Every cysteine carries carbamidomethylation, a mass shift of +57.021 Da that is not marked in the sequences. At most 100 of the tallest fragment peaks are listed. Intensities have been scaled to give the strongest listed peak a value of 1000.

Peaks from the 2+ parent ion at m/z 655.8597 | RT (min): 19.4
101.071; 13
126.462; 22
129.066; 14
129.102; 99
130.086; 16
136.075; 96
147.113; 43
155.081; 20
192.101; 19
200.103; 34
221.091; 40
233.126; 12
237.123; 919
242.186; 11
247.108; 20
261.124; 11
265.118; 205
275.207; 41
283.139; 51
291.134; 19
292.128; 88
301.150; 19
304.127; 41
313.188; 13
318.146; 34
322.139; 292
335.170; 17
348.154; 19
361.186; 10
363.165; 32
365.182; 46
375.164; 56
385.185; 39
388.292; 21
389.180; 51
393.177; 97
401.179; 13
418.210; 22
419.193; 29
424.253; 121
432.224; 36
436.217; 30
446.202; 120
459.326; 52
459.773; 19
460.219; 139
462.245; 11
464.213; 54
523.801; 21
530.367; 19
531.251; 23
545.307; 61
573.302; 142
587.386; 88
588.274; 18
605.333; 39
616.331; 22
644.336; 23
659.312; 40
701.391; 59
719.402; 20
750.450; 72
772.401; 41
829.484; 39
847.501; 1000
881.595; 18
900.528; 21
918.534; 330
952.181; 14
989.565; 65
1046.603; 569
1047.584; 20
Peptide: TYGAAPYGAAIKK (0.99)
Mods: none
Calculated mass: 1309.7030 Da
Mass error: +1.4 ppm
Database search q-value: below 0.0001
Neutral mass: 1309.705 Da
Annotation: 147.113 -> y1 | 275.207 -> y2 | 388.292 -> y3 | 459.326 -> y4 | 530.367 -> y5 | 587.386 -> y6 | 750.450 -> y7 | 847.501 -> y8 | 424.253 -> y8^2 | 918.534 -> y9 | 459.773 -> y9^2 | 989.565 -> y10 | 1046.603 -> y11 | 523.801 -> y11^2 | 605.333 -> y12^2 | 265.118 -> b2 | 322.139 -> b3 | 393.177 -> b4 | 464.213 -> b5 | 129.102 -> y1-18 | 130.086 -> y1-17 | 247.108 -> b2-18 | 304.127 -> b3-18 | 375.164 -> b4-18 | 446.202 -> b5-18 | 237.123 -> a2 | 365.182 -> a4 | 436.217 -> a5 | 101.071 -> internal GA-28 | 129.066 -> internal GA | 200.103 -> internal GAA | 221.091 -> internal YG | 233.126 -> internal PY-28 | 242.186 -> internal IK | 261.124 -> internal PY | 292.128 -> internal YGA | 313.188 -> internal GAAI | 318.146 -> internal PYG | 363.165 -> internal YGAA | 389.180 -> internal APYG | 460.219 -> internal PYGAA | 573.302 -> internal PYGAAI | 136.075 -> immonium Y

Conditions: The sample originates from Sordaria macrospora. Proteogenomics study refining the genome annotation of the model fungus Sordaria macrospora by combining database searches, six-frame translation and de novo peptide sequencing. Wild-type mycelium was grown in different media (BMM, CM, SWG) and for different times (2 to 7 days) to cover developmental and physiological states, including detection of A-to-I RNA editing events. Recorded for this sample: strain: R19027 (wild type); genotype: wild type; genome: PRJNA391581; material: mycelium; time: 7 days; medium: BMM liquid medium; method: trypsin digestion, pH 8. The digesting enzyme was trypsin.